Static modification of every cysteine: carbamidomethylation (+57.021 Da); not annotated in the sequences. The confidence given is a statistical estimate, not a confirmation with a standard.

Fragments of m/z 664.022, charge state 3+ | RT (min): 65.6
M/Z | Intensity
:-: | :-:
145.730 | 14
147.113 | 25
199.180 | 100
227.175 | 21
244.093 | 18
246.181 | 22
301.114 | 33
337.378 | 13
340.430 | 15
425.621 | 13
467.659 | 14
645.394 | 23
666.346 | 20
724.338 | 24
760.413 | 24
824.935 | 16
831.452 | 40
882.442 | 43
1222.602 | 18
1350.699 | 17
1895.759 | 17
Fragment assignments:
- y1, 147.113
- y2, 246.181
- y6, 645.394
- y7, 760.413
- y8, 831.452
- y11, 1222.602
- y12, 1350.699
- y15 2+, 824.935
- y16 2+, 882.442
- b2, 227.175
- a2, 199.180
- int(DQ), 244.093
- int(DQG), 301.114
Rank 1: LLDQGIKDFEADTAQVVK
Reliability: near certain
Competing matches: nothing close
Mods: none | Chemical formula: C88H144N22O30 | Matched intensity: 76%

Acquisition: Source species: Aspergillus brasiliensis CBS 101740. Protein digestion was performed with trypsin. Analysis was carried out on Q Exactive HF.